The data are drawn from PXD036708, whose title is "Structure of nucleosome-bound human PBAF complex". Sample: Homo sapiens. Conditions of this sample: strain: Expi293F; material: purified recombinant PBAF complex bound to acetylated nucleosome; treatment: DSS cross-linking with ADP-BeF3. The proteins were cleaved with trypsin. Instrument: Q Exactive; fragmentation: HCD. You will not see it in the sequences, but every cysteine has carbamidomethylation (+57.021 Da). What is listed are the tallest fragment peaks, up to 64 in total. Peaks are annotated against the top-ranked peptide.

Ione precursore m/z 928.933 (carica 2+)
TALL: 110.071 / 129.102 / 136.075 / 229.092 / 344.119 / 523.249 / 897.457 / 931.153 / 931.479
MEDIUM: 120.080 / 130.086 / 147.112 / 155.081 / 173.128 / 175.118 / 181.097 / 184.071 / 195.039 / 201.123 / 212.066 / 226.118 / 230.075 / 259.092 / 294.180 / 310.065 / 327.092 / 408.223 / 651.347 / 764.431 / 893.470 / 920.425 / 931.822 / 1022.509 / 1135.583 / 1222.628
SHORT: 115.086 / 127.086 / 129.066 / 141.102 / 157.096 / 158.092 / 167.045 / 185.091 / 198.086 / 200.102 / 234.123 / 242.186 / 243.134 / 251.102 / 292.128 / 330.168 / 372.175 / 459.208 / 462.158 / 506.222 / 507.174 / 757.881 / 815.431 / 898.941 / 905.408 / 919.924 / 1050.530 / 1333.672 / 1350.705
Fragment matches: 147.112 (y(1) +K), 294.180 (y(2) +F), 408.223 (y(3) +N), 523.249 (y(4) +D), 651.347 (y(5) +K), 764.431 (y(6) +L), 893.470 (y(7) +E), 1022.509 (y(8) +E), 1222.628 (y(10) +SI), 229.092 (b(2) +NN), 344.119 (b(3) +D), 129.102 (y(1)-H2O), 130.086 (y(1)-NH3), 506.222 (y(4)-NH3), 212.066 (b(2)-NH3), 327.092 (b(3)-NH3), 919.924 (p-H2O++), 920.425 (p-NH3++), 173.128 (int. SI-CO), 201.123 (int. SI), 230.075 (int. ND), 242.186 (int. LK), 243.134 (int. IE), 259.092 (int. EE), 292.128 (int. YQ), 330.168 (int. SIE), 372.175 (int. IEE), 459.208 (int. SIEE), 120.080 (imm. F), 136.075 (imm. Y)
Peptide call: NNDYQSIEELKDNFK
Confidence: confident, 99%
Mods: none | Theoretical neutral mass: 1855.8588 Da | Backbone bonds with an ion: 11 of 14 | Protein's organism: Homo sapiens | Neutral mass: 1855.851 Da | Order taken from the database: Y4-Q5, S6-I7